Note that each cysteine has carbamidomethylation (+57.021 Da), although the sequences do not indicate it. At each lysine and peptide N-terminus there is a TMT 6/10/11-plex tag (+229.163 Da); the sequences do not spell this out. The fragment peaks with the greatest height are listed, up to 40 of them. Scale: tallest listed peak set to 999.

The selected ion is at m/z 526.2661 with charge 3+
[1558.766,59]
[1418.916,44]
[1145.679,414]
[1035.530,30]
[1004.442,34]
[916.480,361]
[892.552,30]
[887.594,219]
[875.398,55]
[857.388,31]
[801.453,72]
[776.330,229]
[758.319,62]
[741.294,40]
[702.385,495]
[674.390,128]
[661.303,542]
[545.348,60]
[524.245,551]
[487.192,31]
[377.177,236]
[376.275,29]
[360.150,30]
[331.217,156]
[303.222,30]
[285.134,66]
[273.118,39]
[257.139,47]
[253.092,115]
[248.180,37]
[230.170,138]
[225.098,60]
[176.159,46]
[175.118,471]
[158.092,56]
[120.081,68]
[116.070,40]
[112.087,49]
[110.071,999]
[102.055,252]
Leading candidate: TLEEVDHFSDR
ID confidence: 0.99
Alternative assignments: none in contention
Precursor mass error: +2.1 ppm | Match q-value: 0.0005 | Source protein: G domain-containing protein (NEMVEDRAFT_v1g218210, A7SVQ4) | Protein positions: 233-243 | Residues whose order the peaks leave open: L2-E3, S9-D10
Assigned peaks: E immonium at 102.055, H immonium at 110.071, R-NH3 immonium at 112.087, F immonium at 120.081, y1-NH3 at 158.092, y1 at 175.118, int DH-CO at 225.098, intact tag at 230.170, int DH at 253.092, int HF-CO at 257.139, y2-NH3 at 273.118, int HF at 285.134, a1 at 303.222, b1 at 331.217, y3-NH3 at 360.150, y3 at 377.177, int DHFS at 487.192, y4 at 524.245, a3 at 545.348, y5 at 661.303, a4 at 674.390, b4 at 702.385, y6-H2O at 758.319, y6 at 776.330, b5 at 801.453, y7-H2O at 857.388, y7 at 875.398, b6 at 916.480, y8 at 1004.442, b7-H2O at 1035.530

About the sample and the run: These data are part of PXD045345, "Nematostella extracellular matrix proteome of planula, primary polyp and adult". The sample was taken from Nematostella vectensis. Experimental condition: material: decellularized mesoglea (extracellular matrix). Digestion was done with trypsin. Acquired on Q Exactive.